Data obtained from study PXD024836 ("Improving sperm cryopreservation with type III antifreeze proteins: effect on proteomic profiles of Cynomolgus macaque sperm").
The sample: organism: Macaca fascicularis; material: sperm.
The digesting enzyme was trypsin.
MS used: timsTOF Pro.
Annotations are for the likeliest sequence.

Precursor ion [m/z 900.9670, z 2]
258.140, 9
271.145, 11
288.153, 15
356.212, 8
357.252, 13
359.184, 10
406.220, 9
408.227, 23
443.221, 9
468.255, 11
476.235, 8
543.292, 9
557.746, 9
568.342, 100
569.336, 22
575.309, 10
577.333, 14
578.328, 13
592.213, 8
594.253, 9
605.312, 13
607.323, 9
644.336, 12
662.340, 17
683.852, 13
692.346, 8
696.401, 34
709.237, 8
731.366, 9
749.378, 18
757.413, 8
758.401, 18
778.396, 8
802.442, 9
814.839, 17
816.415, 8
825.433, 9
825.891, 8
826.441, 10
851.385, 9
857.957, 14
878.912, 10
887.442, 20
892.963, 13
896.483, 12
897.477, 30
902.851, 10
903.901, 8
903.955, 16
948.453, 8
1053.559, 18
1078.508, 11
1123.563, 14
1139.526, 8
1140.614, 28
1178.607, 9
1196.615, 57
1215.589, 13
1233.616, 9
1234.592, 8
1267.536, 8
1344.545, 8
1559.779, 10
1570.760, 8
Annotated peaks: 568.342 (y5), 696.401 (y6 +Q), 825.433 (y7 +E), 896.483 (y8 +A), 1196.615 (y12), 683.852 (y14++ +GL), 757.413 (y15++ +F), 288.153 (b3 +SSL), 662.340 (b7), 749.378 (b8 +S), 1233.616 (b13), 1178.607 (y12-H2O), 644.336 (b7-H2O), 731.366 (b8-H2O), 887.442 (b10-H2O), 1215.589 (b13-H2O)
Candidate: SSLFGLGSGVAEQPQVPK
Conf.: probable
Modifications: none
Formula: C80H129N21O26
Monoisotopic mass: 1799.9418 Da
Intensity explained: 39%
Bond coverage: 9 of 17
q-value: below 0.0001
Observed mass: 1799.919 Da
Order taken from the database: S1-L3, G5-L6, G9-V10, P14-K18